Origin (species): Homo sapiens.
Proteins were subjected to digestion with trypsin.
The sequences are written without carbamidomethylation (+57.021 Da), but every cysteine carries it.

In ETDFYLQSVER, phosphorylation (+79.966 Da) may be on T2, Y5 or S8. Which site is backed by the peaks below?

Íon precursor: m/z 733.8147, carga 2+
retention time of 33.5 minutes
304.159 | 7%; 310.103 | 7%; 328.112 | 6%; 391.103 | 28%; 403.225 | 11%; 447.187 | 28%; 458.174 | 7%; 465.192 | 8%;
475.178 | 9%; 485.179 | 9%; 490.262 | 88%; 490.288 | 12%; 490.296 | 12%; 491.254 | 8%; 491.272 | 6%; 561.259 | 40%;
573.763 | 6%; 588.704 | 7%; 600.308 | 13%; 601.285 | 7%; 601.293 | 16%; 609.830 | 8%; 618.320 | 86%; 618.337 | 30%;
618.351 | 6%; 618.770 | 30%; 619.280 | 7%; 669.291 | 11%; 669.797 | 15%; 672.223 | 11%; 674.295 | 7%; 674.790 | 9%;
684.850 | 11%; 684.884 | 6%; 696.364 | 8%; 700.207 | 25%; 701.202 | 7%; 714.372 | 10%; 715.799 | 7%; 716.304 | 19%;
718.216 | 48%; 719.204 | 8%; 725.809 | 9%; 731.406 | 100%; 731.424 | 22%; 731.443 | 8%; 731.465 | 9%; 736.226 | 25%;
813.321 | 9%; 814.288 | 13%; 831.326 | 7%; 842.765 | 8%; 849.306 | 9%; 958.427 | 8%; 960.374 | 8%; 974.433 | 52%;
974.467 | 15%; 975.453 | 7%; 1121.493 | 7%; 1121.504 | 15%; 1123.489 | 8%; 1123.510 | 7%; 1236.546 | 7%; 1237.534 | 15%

Y5 is the site: ETDFY(ph)LQSVER. A modification at Y5 accounts for y8++ at 561.259, y9++ at 618.770 and y7+ at 974.433, whereas one at T2 does not. Ion evidence (y4+ at 490.262, y5+ at 618.320 and y6+ at 731.406) fits Y5, not S8.

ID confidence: secure
What each peak is:
mz,ion
304.159,y2+
328.112,b3-H2O+
391.103,internal-FY(ph)
403.225,y3+
475.178,b4-H2O+
485.179,internal-Y(ph)LQ
490.262,y4+
561.259,y8++
600.308,y5-H2O+
601.293,y5-NH3+
618.320,y5+
618.770,y9++
669.291,y10++
669.797,y10++ isotope
714.372,y6-NH3+
718.216,b5-H2O+
731.406,y6+
736.226,b5+
849.306,b6+
974.433,y7+
1121.504,y8+
1236.546,y9+